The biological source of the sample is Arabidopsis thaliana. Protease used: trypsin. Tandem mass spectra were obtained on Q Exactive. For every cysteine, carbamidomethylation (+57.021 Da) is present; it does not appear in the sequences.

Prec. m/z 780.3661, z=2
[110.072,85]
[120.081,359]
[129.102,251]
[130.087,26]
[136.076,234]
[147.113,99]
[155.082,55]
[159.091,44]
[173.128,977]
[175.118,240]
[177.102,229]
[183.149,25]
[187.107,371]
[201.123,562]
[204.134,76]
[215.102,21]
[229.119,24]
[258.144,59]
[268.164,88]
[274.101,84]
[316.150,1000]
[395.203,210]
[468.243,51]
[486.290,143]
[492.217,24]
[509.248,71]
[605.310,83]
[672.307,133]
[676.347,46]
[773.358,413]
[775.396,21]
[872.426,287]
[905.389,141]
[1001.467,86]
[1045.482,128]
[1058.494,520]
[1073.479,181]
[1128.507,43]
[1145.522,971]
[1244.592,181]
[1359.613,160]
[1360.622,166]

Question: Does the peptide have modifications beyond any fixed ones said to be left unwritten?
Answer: No modifications to list.

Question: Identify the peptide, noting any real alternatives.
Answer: SLDVSGEVTYNGYR (90%)

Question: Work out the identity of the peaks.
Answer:
175.118: y1 +R
395.203: y3 +GY
509.248: y4 +N
672.307: y5 +Y
773.358: y6 +T
872.426: y7 +V
1001.467: y8 +E
1058.494: y9 +G
1145.522: y10 +S
1244.592: y11 +V
1359.613: y12 +D
201.123: b2 +SL
316.150: b3 +D
492.217: y4-NH3
173.128: a2
187.107: internal VS
215.102: internal DV
229.119: internal LD
274.101: internal SGE
136.076: Imm-Y
1360.622: y12 iso1

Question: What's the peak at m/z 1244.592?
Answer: m/z 1244.592 is labelled y11, which refers to the last 11 residues (VSGEVTYNGYR), charge 1+.

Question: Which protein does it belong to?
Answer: ABC transporter G family member 35 (ABCG35, Q7PC86), residues 222 to 235 (shared; other genes: 3).

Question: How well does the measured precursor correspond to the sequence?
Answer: The deviation from the calculated m/z of 780.3705 is -5.6 ppm.